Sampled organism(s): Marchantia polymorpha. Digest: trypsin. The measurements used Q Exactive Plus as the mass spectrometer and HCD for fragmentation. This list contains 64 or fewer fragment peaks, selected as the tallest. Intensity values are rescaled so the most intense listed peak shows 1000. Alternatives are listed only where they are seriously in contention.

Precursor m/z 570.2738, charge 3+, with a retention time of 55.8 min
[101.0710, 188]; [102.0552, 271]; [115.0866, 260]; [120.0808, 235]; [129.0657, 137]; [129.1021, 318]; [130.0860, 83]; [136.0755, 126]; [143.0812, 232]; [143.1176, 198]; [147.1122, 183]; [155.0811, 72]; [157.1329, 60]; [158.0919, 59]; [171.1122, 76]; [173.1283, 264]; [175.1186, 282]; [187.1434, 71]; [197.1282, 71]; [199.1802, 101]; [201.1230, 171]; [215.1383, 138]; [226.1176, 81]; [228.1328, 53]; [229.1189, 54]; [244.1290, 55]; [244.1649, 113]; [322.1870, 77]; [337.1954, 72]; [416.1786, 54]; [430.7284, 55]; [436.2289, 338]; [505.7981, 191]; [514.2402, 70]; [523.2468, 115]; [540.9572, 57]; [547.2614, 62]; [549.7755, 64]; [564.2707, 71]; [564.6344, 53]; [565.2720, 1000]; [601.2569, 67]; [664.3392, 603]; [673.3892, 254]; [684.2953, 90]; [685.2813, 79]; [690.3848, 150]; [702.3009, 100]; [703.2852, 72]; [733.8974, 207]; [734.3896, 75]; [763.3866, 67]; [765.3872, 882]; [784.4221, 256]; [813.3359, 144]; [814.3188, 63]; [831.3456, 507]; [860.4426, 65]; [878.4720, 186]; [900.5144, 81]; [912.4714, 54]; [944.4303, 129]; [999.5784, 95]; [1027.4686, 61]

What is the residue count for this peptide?
15 amino acid residues.

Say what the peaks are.
y1 +R 175.1186
y2 +F 322.1870
y3 +N 436.2289
y4 +E 565.2720
y5 +V 664.3392
y6 +T 765.3872
y7 +L 878.4720
b2 +GA 129.0657
b6 601.2569
b7 +T 702.3009
b8 +E 831.3456
b8++ 416.1786
b9 +L 944.4303
b10++ +T 523.2468
y1-NH3 158.0919
y4-H2O 547.2614
b7-H2O 684.2953
b7-NH3 685.2813
b8-H2O 813.3359
b8-NH3 814.3188
b10-H2O 1027.4686
b10-H2O++ 514.2402
a2 101.0710
parent-H2O+++ 564.2707
int TV-CO 173.1283
int LT-CO 187.1434
int LT-H2O 197.1282
int TV 201.1230
int LT 215.1383
int VE 229.1189
imm. E 102.0552
imm. F 120.0808

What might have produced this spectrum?
GANKDDTELTVENFR [99%]
Probably mixed in: AATSSGVHVQVPAASSLK, 3+, precursor 570.64. Ions: b2 143.0812, y1 147.1122, b3 244.1290, y7 673.3892, y9 900.5144, y10 999.5784